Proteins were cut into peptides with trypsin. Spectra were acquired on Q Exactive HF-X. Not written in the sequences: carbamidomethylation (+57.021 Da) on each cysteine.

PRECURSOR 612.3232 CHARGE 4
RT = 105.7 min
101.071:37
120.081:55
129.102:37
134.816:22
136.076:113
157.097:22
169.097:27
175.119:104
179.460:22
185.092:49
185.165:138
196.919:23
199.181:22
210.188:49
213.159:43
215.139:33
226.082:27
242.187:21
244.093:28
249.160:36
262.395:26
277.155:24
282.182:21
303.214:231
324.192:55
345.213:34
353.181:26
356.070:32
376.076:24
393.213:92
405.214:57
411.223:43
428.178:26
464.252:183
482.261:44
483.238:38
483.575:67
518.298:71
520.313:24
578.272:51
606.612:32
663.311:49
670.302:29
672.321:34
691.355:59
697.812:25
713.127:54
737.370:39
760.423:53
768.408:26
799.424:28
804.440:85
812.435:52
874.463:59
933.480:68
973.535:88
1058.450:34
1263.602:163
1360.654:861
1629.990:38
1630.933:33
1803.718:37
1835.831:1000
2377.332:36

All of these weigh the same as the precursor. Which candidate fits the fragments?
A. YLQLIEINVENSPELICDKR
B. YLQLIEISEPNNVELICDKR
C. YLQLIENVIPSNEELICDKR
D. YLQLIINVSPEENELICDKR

The answer is YLQLIENVIPSNEELICDKR, option C.

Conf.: firm, 99%
What each peak is: immonium Q at 101.071, immonium Y at 136.076, internal-PS-CO at 157.097, y1 at 175.119, internal-PS at 185.092, internal-VI-CO at 185.165, internal-VI at 213.159, internal-EN-H2O at 226.082, internal-EN at 244.093, a2 at 249.160, b2 at 277.155, y2 at 303.214, b3 at 405.214, internal-PSNE at 428.178, b4 at 518.298, y4 at 578.272, internal-PSNEEL at 670.302, y11-NH3++ at 672.321, y5 at 691.355, y12++ at 737.370, b6 at 760.423, y6 at 804.440, b7 at 874.463, y7 at 933.480, b8 at 973.535, y10 at 1263.602, y11 at 1360.654